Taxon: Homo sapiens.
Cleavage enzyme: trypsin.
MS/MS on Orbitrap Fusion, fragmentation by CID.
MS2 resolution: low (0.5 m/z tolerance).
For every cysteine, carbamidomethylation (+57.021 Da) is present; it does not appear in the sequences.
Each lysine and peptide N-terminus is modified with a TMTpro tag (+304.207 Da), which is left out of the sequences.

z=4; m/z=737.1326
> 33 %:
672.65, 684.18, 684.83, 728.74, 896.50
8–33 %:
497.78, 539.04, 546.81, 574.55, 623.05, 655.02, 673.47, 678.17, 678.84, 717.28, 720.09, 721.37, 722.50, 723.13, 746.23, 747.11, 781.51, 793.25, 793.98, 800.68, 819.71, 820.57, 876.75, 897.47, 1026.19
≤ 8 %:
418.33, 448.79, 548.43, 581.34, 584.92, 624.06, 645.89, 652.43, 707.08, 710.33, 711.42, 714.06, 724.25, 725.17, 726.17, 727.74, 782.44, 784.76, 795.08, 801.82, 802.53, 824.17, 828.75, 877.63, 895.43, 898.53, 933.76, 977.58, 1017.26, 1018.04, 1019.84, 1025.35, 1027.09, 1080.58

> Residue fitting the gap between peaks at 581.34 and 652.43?
The difference is 71.09, which corresponds to alanine (A), residue mass 71.04.

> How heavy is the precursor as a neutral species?
M = (m/z − 1.00728) × 4 = 2944.501 Da.

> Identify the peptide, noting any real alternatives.
IYAEDPSNNFM[+15.9949]PVAGPLVHLSTPR - confident

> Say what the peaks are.
710.33 is y6, 539.04 is y10²⁺, 574.55 is y11²⁺, 672.65 is y13²⁺, 746.23 is y14²⁺, 819.71 is y15²⁺, 546.81 is y15³⁺, 876.75 is y16²⁺, 623.05 is y17³⁺, 684.18 is y19³⁺, 418.33 is b1, 581.34 is b2, 652.43 is b3, 781.51 is b4, 896.50 is b5, 1080.58 is b7, 655.02 is b9²⁺, 782.44 is b4+i, 897.47 is b5+i

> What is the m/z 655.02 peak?
At m/z 655.02 the ion is b9²⁺, which denotes the first 9 residues (IYAEDPSNN), charge 2+.

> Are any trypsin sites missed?
None present.

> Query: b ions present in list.
b1, b2, b3, b4, b5, b7 and b9.

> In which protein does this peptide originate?
Methylcrotonoyl-CoA carboxylase subunit alpha, mitochondrial (MCCC1, Q96RQ3), residues 386 to 409.